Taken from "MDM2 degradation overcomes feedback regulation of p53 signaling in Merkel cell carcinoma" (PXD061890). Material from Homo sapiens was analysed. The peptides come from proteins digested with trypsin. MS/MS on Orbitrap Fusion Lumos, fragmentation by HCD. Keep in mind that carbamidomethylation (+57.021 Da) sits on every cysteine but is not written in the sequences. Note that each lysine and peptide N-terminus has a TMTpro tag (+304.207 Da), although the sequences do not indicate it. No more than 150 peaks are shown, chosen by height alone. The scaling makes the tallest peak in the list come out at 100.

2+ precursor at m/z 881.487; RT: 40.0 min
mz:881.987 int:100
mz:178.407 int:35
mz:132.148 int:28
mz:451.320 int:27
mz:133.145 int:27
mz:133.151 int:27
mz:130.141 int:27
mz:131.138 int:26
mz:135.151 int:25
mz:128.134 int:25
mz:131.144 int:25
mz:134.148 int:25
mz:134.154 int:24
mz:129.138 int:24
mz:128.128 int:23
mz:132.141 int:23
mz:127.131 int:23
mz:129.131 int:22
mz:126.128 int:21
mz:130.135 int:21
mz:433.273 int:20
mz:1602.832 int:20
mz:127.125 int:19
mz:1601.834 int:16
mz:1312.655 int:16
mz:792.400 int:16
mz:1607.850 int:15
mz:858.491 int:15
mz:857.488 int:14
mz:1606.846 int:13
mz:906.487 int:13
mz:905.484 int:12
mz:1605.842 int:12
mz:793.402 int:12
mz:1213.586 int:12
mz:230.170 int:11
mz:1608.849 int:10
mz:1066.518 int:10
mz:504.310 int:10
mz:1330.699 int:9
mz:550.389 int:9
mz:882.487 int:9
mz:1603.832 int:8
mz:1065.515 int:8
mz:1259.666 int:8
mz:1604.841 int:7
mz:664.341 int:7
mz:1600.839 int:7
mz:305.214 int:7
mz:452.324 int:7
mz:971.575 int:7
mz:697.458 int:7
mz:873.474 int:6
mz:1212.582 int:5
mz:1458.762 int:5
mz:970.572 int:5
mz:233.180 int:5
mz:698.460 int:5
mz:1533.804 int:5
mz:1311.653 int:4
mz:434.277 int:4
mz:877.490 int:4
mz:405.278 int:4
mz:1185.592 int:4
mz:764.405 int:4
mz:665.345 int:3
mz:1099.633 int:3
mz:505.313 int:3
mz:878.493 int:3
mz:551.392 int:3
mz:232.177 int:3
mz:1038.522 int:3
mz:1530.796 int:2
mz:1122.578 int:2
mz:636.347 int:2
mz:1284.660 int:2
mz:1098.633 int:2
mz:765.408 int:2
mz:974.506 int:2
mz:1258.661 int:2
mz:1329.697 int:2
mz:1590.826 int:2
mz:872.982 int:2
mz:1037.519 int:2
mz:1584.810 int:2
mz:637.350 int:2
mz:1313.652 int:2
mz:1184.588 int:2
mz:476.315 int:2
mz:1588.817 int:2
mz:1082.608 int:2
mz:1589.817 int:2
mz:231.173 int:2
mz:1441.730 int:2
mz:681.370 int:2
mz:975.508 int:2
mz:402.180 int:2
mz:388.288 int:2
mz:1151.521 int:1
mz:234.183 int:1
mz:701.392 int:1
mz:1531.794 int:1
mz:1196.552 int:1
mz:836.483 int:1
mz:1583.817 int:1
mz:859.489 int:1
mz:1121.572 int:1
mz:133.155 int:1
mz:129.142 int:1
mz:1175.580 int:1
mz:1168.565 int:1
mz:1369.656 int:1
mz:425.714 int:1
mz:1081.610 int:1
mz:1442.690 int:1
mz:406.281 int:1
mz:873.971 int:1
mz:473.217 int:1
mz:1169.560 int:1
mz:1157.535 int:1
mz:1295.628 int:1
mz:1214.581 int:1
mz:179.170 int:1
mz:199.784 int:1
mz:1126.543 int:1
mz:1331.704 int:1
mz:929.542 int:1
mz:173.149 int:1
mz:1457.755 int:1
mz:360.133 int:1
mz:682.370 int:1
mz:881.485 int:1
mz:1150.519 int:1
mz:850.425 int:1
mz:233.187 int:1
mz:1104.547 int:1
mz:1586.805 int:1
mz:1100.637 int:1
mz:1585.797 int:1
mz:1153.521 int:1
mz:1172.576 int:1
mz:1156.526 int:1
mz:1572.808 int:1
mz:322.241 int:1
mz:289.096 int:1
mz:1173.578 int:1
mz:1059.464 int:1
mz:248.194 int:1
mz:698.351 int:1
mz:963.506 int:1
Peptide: QACQICFVK (99%)
Modified residues: only the fixed ones
Calculated monoisotopic mass: 1760.9563 Da
Bond coverage: 8 of 8
Neutral mass: 1760.959 Da
Assigned peaks:
| m/z | ion |
|---|---|
| 451.32 | y(1)+ |
| 550.39 | y(2)+ |
| 697.46 | y(3)+ |
| 857.49 | y(4)+ |
| 970.57 | y(5)+ |
| 1098.63 | y(6)+ |
| 1258.66 | y(7)+ |
| 1329.70 | y(8)+ |
| 433.27 | b(1)+ |
| 504.31 | b(2)+ |
| 664.34 | b(3)+ |
| 792.40 | b(4)+ |
| 905.48 | b(5)+ |
| 1065.52 | b(6)+ |
| 1212.58 | b(7)+ |
| 1311.65 | b(8)+ |
| 1081.61 | y(6)-NH3+ |
| 405.28 | a(1)+ |
| 476.32 | a(2)+ |
| 636.35 | a(3)+ |
| 764.41 | a(4)+ |
| 877.49 | a(5)+ |
| 1037.52 | a(6)+ |
| 1184.59 | a(7)+ |
| 881.49 | precursor++ |
| 360.13 | internal-ACQ |
| 402.18 | internal-CQI |
| 473.22 | internal-ACQI |
| 305.21 | whole tag |
| 126.13 | reporter |
| 127.13 | reporter |
| 127.13 | reporter |
| 128.13 | reporter |
| 128.13 | reporter |
| 129.13 | reporter |
| 129.14 | reporter |
| 129.14 | reporter |
| 130.14 | reporter |
| 130.14 | reporter |
| 131.14 | reporter |
| 131.14 | reporter |
| 132.14 | reporter |
| 132.15 | reporter |
| 133.15 | reporter |
| 133.15 | reporter |
| 133.16 | reporter |
| 134.15 | reporter |
| 134.15 | reporter |
| 135.15 | reporter |
| 406.28 | a(1)+ isotope |
| 434.28 | b(1)+ isotope |
| 452.32 | y(1)+ isotope |
| 505.31 | b(2)+ isotope |
| 551.39 | y(2)+ isotope |
| 637.35 | a(3)+ isotope |
| 665.35 | b(3)+ isotope |
| 698.46 | y(3)+ isotope |
| 765.41 | a(4)+ isotope |
| 793.40 | b(4)+ isotope |
| 858.49 | y(4)+ isotope |
| 859.49 | y(4)+ 2nd isotope |
| 878.49 | a(5)+ isotope |
| 906.49 | b(5)+ isotope |
| 1038.52 | a(6)+ isotope |
| 1066.52 | b(6)+ isotope |